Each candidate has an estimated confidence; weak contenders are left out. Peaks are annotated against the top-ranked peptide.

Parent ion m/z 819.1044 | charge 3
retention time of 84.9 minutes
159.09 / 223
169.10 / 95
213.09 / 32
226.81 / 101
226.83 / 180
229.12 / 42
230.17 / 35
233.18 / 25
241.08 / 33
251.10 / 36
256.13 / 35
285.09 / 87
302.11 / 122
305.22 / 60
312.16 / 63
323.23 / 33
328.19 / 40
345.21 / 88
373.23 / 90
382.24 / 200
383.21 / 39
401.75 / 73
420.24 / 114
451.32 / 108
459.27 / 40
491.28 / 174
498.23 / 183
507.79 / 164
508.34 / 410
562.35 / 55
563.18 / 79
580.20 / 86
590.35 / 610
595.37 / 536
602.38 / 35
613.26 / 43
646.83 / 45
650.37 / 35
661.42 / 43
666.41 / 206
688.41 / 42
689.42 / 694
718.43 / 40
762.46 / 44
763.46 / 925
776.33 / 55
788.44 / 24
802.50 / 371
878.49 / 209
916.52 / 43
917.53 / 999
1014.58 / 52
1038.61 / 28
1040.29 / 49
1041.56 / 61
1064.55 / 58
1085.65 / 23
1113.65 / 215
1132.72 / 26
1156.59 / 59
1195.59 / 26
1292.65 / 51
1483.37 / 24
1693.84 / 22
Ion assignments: 159.09 Imm-W, 169.10 PA internal, 213.09 DP internal, 229.12 ID internal, 256.13 PAS internal, 302.11 WD internal, 305.22 tag ion, 312.16 DPV internal, 328.19 VID internal, 373.23 y5-H2O^2+, 382.24 y5^2+, 383.21 PVW internal, 420.24 b1, 451.32 y1, 491.28 b2, 498.23 DPVW internal, 508.34 y2, 562.35 a3, 580.20 WDYD internal, 590.35 b3, 595.37 y3, 661.42 a4, 666.41 y4, 689.42 b4, 763.46 y5, 776.33 PVWDYD internal, 802.50 b5, 878.49 y6, 917.53 b6, 1014.58 b7, 1041.56 y7, 1085.65 a8, 1113.65 b8, 1156.59 y8
Candidates, best first:
1. [TMTpro]-DAVVIDPVWDYDPASGK[TMTpro] [almost certain]
Modifications: a TMTpro tag on the N-terminus and a TMTpro tag on K17
Monoisotopic mass: 2454.2928 Da
Explained intensity: 82%
Backbone bonds with an ion: 16 of 16
Source protein: Metallo-beta-lactamase superfamily protein (Bd1301, Q6MNF6)
Protein positions: 27-43
Neutral mass: 2454.291 Da
Order not fixed by the main ion series: none

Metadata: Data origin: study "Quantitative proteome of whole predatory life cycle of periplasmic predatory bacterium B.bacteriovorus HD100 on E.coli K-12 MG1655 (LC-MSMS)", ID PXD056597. Derived from Bdellovibrio bacteriovorus HD100. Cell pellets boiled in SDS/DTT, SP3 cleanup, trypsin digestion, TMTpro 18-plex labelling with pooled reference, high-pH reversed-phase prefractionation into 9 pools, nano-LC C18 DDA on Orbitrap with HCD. Conditions of this sample: strain: HD100 and K-12 MG1655; material: cell pellet; genotype: wild type; medium: Ca/HEPES buffer. Enzymatic digestion was performed using trypsin. Data were collected on Orbitrap Fusion Lumos.